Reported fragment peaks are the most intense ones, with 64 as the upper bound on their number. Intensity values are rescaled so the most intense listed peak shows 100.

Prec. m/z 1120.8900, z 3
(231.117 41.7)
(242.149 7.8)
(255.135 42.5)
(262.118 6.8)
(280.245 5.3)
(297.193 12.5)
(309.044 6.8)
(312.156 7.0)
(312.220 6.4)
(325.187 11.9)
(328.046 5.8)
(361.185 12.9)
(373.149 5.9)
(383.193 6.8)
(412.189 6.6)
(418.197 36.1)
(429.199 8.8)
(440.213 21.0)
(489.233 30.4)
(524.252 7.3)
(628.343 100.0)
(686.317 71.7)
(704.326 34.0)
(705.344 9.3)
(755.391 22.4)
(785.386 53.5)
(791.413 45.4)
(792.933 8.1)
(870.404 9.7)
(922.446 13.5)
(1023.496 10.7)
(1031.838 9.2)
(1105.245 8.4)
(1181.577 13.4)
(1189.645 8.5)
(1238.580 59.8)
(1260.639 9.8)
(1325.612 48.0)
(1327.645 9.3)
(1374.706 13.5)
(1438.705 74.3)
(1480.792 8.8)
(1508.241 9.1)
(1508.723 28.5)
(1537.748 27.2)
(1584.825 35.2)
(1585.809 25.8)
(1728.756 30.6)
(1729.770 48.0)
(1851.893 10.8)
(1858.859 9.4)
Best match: MKC[Carbamidomethyl]DVDIRKDLYANTVLSGGTTMYPGIADR
P(correct): 90%
Theoretical neutral mass: 3359.6312 Da
Mass error: +5.0 ppm
Explained intensity: 37%
Observed mass: 3359.648 Da
Stretches of unproven order: M1-L11, A13-V16, G20-T21, P25-I27, A28-R30
Ions assigned:
361.185	y3 +ADR
628.343	y6 +PGI
791.413	y7 +Y
922.446	y8 +M
1023.496	y9 +T
1181.577	y11 +GT
1238.580	y12 +G
1325.612	y13 +S
1438.705	y14 +L
1374.706	b11
1537.748	b12 +Y
242.149	int GIA

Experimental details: Taxon: Homo sapiens. Sample details: material: colon mucosa biopsy (sigmoid); clinical group: healthy control; method: nanoLC C18, Q Exactive Plus, positive DDA, label-free. Ion dissociation was performed by HCD.